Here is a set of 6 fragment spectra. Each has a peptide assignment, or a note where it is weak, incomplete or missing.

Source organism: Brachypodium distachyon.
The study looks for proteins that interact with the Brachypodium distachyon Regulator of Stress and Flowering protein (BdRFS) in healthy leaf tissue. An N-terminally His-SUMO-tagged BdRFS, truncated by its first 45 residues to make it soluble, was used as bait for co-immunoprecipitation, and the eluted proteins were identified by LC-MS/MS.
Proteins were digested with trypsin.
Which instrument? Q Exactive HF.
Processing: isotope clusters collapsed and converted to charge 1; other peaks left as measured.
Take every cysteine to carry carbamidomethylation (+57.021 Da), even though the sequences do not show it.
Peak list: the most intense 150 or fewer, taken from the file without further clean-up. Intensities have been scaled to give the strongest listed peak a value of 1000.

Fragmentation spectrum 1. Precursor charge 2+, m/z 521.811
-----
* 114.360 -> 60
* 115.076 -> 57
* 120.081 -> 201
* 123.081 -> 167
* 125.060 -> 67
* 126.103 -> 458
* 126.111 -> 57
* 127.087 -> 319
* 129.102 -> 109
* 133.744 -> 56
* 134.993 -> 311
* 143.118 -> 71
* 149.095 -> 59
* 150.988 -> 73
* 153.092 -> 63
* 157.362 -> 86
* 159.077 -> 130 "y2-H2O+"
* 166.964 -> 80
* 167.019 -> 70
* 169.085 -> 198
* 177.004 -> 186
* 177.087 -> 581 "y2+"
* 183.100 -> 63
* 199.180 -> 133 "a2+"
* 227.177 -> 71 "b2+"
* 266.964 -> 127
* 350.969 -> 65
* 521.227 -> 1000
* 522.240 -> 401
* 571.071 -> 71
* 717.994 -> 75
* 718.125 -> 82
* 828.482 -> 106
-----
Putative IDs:
  LLLQEAVVTG	55%

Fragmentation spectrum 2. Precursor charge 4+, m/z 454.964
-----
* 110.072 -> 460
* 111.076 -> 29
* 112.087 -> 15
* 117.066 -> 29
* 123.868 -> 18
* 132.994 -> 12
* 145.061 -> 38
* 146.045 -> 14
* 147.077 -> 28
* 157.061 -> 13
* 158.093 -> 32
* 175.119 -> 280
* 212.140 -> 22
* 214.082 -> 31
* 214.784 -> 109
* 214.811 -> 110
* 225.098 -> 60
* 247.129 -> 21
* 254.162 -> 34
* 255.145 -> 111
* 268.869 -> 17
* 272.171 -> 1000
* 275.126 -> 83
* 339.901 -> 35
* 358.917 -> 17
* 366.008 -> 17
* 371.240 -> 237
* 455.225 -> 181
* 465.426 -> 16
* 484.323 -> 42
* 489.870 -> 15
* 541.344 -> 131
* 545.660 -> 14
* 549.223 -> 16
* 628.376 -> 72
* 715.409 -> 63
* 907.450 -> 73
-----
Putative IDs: unassigned

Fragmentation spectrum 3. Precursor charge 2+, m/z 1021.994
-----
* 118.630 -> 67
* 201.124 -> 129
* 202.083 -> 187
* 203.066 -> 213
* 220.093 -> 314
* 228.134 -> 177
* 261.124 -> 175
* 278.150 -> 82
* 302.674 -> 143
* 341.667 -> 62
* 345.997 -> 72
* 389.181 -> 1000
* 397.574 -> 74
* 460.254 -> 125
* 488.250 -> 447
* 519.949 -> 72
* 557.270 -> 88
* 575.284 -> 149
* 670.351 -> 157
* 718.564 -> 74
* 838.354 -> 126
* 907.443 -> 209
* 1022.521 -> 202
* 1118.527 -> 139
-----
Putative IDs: none found

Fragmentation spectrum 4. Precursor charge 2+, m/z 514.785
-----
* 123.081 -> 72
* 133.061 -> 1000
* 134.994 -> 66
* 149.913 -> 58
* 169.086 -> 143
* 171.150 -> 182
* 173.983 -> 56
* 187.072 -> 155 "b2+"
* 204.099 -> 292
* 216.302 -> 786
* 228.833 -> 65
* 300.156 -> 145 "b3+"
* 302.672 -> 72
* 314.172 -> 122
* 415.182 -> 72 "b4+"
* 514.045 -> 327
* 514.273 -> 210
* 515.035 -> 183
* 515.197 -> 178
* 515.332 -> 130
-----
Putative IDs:
  DAIDPEKLK	35%

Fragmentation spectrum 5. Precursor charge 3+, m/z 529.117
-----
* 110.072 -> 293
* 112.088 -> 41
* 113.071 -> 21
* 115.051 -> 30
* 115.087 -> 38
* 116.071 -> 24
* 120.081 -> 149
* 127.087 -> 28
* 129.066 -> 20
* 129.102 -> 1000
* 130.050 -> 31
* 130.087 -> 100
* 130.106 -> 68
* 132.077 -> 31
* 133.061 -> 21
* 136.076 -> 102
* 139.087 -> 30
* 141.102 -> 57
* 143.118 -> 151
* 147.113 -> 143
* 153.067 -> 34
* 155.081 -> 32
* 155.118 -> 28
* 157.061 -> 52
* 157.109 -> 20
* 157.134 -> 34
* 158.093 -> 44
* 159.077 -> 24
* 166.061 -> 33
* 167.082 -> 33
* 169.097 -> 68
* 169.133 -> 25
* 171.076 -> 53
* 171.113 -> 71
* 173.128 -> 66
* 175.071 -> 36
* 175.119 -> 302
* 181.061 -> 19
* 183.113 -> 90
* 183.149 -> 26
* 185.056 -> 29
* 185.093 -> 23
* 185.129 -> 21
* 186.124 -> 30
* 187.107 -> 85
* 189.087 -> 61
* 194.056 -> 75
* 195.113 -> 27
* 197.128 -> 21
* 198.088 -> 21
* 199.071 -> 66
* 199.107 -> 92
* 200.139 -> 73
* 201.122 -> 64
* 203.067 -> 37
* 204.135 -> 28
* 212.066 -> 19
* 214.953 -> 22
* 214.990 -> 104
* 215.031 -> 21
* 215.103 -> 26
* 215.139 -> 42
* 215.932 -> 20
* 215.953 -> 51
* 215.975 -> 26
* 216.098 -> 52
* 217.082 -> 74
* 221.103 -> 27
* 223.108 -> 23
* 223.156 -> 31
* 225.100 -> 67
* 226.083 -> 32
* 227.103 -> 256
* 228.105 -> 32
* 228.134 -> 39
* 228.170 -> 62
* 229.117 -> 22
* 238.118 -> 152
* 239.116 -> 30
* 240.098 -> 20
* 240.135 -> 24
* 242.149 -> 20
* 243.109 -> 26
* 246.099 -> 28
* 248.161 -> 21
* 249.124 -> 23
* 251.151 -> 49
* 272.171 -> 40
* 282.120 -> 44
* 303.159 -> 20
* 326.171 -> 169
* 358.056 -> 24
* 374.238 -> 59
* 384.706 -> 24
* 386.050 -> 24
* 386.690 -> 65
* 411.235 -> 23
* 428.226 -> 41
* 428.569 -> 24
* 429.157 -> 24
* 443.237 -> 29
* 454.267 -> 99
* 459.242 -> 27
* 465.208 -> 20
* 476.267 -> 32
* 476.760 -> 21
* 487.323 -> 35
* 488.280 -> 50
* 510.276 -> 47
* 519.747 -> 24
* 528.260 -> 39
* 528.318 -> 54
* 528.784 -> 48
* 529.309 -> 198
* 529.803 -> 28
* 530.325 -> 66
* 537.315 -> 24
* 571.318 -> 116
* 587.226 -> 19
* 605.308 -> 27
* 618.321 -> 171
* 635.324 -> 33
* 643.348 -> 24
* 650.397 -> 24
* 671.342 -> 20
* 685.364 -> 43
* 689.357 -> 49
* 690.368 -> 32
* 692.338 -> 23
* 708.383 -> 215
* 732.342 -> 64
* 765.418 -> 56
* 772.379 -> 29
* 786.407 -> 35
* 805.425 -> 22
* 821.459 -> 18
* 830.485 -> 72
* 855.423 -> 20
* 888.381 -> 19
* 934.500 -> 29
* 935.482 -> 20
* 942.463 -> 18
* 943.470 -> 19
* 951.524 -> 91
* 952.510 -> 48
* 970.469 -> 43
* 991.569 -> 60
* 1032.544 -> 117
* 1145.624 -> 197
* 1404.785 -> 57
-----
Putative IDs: no reliable match

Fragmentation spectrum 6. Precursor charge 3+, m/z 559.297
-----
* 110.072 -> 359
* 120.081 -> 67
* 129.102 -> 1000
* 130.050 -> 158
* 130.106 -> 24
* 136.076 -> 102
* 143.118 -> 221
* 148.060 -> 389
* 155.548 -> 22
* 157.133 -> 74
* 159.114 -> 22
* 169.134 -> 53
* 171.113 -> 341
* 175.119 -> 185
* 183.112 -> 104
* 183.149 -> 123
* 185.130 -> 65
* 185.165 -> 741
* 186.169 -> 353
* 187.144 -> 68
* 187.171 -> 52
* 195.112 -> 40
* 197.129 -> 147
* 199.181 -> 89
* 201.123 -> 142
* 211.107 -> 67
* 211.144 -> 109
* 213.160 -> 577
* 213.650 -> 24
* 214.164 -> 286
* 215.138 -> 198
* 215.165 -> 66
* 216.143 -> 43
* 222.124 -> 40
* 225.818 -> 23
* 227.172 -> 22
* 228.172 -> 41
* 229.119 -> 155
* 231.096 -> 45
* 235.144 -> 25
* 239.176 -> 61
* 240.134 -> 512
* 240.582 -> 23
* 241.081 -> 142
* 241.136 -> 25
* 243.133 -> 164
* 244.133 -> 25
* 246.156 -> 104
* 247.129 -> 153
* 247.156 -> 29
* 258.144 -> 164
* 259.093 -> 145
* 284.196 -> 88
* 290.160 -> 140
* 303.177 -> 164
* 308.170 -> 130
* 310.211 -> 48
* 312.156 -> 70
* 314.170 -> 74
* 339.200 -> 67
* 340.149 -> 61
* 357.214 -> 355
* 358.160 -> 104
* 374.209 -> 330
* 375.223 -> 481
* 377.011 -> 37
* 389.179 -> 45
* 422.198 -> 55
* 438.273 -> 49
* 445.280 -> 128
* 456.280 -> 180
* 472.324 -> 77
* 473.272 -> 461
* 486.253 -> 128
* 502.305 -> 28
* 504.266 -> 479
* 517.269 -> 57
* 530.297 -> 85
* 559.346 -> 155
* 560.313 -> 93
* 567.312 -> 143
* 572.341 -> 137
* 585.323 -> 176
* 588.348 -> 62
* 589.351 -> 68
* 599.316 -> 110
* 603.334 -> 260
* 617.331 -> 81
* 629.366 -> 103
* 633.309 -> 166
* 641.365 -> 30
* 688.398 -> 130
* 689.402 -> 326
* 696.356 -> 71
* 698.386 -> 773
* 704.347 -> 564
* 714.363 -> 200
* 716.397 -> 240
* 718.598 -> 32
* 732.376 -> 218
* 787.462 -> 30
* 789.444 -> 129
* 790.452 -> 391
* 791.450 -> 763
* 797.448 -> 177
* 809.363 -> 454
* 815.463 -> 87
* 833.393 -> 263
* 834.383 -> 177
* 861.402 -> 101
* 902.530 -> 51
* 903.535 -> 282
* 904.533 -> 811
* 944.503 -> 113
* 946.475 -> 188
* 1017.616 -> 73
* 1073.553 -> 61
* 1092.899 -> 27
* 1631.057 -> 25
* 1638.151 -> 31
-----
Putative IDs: no reliable match